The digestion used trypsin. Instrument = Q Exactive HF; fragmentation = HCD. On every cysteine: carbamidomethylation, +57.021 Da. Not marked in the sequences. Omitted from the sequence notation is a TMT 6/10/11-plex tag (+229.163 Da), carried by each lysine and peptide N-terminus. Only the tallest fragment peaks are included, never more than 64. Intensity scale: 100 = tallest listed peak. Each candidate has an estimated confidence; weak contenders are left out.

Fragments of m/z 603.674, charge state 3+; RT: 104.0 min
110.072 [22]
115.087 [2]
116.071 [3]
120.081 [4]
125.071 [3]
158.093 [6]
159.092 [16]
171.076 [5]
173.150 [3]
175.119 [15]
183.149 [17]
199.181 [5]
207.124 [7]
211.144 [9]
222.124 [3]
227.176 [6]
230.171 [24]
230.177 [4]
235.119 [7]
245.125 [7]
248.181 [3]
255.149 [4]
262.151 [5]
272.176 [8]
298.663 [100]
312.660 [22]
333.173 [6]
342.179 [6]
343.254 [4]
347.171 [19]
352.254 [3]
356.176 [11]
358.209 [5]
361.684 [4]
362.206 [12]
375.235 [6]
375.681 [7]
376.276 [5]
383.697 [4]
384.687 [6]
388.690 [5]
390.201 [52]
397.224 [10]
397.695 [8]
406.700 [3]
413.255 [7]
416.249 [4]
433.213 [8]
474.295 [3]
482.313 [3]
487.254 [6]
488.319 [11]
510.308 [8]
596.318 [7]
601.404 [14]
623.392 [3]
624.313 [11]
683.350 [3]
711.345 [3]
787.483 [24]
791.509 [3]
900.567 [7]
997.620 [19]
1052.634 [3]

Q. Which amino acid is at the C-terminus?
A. Residue: arginine (R).

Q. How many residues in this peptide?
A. 13 residues long.

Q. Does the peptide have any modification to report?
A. No, there is none to report.

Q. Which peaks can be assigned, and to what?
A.
390.201 → b1
787.483 → y6
230.171 → whole tag
312.660 → b3 2+
110.072 → imm(H)
997.620 → y8
347.171 → b4-H2O 2+
183.149 → int(PL-CO)
159.092 → imm(W)
175.119 → y1
601.404 → y5
362.206 → a1
624.313 → b3
356.176 → b4 2+
488.319 → y4
397.224 → int(PLW)
211.144 → int(PL)
397.695 → b5-H2O 2+
510.308 → int(PLWL)
245.125 → y2-NH3
413.255 → int(LWL)
207.124 → int(PH-CO)
900.567 → y7
596.318 → a3
235.119 → int(PH)
227.176 → int(LL)
375.235 → y3
487.254 → b2
158.093 → y1-NH3
358.209 → y3-NH3
262.151 → y2
199.181 → int(LL-CO)
406.700 → b5 2+
711.345 → b4
683.350 → a4
623.392 → int(PLWLL)

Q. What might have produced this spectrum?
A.
- CPHSTPLWLLLSR: confident, 99%

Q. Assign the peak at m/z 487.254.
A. The ion at m/z 487.254 is b2, corresponding to the first 2 residues (CP), charge 1+.

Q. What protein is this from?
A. Pre-mRNA-processing factor 6 (PRPF6, O94906), residues 739 to 751.

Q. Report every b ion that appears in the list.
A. b1, b2, b3, b4 and b5.